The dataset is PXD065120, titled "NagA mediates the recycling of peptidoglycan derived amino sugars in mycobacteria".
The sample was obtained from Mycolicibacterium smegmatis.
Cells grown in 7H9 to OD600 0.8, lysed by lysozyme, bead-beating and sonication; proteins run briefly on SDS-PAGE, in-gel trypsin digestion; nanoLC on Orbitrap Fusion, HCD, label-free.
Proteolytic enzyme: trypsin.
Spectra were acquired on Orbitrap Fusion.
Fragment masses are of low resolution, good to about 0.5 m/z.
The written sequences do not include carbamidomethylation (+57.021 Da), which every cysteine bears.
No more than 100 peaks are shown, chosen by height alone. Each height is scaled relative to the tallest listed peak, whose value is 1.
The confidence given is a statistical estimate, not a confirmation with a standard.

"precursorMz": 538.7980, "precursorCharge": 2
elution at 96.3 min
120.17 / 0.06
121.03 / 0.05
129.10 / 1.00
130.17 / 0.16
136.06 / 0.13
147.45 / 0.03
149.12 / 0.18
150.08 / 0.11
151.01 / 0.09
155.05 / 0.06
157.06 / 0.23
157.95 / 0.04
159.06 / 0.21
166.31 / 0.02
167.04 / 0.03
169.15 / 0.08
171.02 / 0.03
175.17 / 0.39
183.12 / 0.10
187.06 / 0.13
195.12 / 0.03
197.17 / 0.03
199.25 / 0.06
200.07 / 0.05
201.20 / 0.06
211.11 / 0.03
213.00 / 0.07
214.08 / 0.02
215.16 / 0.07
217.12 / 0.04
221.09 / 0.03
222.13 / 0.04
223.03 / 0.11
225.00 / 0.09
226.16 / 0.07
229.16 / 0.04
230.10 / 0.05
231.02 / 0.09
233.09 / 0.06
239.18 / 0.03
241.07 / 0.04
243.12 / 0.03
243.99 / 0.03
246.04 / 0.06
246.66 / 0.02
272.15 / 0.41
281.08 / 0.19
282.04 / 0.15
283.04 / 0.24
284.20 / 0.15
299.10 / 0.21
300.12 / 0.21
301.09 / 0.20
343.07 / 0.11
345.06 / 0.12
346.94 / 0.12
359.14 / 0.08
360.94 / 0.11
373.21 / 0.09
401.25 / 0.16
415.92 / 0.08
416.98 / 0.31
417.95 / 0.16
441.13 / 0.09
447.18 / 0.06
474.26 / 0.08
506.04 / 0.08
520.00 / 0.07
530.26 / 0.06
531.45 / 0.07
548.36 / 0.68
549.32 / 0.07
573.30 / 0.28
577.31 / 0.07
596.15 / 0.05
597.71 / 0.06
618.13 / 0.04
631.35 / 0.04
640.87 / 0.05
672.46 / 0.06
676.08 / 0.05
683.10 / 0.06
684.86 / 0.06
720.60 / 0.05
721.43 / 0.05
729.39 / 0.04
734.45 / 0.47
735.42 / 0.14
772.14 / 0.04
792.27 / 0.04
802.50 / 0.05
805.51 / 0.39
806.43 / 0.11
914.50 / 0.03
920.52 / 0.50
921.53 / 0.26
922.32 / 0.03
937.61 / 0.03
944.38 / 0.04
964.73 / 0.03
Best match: GVDAWFLIR (prob. 0.99)
Formula: C52H77N13O12; Monoisotopic mass: 1075.5815 Da; Cleavages seen: 6 of 8; Source protein: Precorrin-6x reductase (cobK, A0QZ29); Species: Mycolicibacterium smegmatis; Neutral mass: 1075.581 Da
Assignments: 129.10 (a(2)), 548.36 (y(4)), 920.52 (y(7)), 734.45 (y(5)), 272.15 (b(3)), 175.17 (y(1)), 805.51 (y(6)), 921.53 (y(7) isotope), 157.06 (b(2)), 159.06 (immonium W), 401.25 (y(3)), 735.42 (y(5) isotope), 343.07 (b(4)), 806.43 (y(6) isotope), 549.32 (y(4) isotope), 120.17 (immonium F)